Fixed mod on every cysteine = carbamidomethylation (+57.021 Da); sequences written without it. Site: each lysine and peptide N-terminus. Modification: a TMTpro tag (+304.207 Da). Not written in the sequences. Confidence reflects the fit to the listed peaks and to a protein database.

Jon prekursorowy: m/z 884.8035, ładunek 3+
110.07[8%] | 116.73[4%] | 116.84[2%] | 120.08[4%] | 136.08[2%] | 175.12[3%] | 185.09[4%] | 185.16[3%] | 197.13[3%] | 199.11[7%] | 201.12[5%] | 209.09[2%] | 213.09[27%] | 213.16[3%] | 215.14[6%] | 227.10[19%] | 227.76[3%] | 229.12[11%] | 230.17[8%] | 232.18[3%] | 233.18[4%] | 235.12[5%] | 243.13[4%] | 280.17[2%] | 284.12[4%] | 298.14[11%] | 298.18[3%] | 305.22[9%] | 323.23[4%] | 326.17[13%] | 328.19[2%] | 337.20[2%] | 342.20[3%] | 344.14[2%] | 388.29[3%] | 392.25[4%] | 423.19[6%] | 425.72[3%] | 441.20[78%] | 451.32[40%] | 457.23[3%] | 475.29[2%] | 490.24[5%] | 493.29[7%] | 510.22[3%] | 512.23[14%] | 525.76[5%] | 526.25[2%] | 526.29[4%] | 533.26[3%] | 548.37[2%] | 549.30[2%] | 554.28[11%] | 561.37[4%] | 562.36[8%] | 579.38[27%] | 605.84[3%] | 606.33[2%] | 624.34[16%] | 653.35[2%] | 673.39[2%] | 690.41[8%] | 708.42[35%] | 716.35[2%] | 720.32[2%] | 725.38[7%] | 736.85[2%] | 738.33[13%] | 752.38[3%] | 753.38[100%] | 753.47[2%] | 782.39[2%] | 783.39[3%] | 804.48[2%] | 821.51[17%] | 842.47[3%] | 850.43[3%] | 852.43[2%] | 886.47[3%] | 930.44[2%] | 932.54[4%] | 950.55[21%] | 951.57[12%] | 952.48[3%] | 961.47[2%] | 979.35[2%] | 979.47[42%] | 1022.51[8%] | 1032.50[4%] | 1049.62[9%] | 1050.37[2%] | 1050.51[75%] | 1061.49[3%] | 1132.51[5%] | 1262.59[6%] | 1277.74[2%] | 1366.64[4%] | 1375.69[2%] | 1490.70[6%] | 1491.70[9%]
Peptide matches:
* STMEPEAPDLDLVEIEQK 99%
Chemical formula: C103[13C]14H192N22[15N]4O40S | Theoretical neutral mass: 2651.3861 Da | Explained intensity: 79% | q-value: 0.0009 | Source protein: Sorting nexin-9 (SNX9, Q9Y5X1) | Protein's organism: Homo sapiens | Neutral mass: 2651.389 Da | Peptide ends: one end was not made by the enzyme
Peak identities:
  753.38 b(4)
  441.20 internal-PDLD
  1050.51 b(7)
  979.47 b(6)
  451.32 y(1)
  708.42 y(3)
  579.38 y(2)
  213.09 internal-PD
  950.55 y(5)
  227.10 internal-EP
  821.51 y(4)
  624.34 b(3)
  326.17 internal-PDL
  298.14 internal-PEA
  229.12 internal-DL
  554.28 internal-PDLDL
  1491.70 b(11) isotope
  305.22 tag ion
  1049.62 y(6)
  562.36 y(2)-NH3
  1022.51 a(7)
  690.41 y(3)-H2O
  493.29 b(2)
  199.11 internal-EP-CO
  725.38 a(4)
  1490.70 b(11)
  1262.59 b(9)
  215.14 internal-EI-CO
  201.12 internal-DL-CO
  392.25 b(1)
  185.09 internal-PD-CO
  1032.50 b(7)-H2O
  932.54 y(5)-H2O
  561.37 y(2)-H2O
  243.13 internal-EI
  284.12 internal-APD
  342.20 internal-LDL
  457.23 internal-DLDL
  185.16 internal-LV-CO
  510.22 internal-PEAPD
  213.16 internal-LV
  850.43 b(5)
  209.09 internal-EP-H2O
  653.35 internal-PDLDLV
  961.47 b(6)-H2O
  606.33 b(3)-H2O
  475.29 b(2)-H2O
  1375.69 b(10)
  344.14 internal-DLD
  1277.74 y(8)
  328.19 internal-DLV
  804.48 y(4)-NH3

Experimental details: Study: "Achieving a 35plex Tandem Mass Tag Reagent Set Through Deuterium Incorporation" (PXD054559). Derived from Homo sapiens. Sample details: material: cells. Protease for the digest: trypsin. The spectra were recorded with HCD fragmentation.